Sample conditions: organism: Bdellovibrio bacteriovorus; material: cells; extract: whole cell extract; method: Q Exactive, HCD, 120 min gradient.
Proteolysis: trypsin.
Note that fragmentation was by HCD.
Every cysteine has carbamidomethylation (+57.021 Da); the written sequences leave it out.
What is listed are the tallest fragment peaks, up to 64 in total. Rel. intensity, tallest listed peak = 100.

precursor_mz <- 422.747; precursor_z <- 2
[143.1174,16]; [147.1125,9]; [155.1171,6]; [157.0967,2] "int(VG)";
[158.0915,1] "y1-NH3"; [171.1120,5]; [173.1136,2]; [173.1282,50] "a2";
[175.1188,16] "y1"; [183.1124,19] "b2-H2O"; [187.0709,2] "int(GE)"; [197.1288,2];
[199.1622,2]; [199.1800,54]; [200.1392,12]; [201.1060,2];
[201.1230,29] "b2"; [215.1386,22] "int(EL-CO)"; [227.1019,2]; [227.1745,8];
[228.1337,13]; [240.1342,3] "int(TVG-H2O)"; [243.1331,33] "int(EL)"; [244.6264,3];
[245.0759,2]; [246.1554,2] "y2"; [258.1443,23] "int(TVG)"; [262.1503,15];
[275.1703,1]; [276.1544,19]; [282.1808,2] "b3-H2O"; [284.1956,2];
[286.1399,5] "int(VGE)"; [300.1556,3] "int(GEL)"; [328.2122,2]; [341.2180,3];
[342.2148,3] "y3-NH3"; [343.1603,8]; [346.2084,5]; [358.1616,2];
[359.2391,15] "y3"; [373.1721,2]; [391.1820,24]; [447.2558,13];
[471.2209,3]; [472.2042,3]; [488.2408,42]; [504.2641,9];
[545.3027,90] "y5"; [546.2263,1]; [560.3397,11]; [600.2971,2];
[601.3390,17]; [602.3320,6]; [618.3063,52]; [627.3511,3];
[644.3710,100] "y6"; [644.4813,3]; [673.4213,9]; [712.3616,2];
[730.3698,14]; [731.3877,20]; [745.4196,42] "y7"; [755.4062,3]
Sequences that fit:
1. VTVGELAR, probability 0.99
Mods: none; Theoretical neutral mass: 843.4814 Da; Protein: Capsular polysaccharide synthesis enzyme Cap5F (capF, Q6MME1); Protein positions: 200-207; Residues whose order the peaks leave open: G4-E5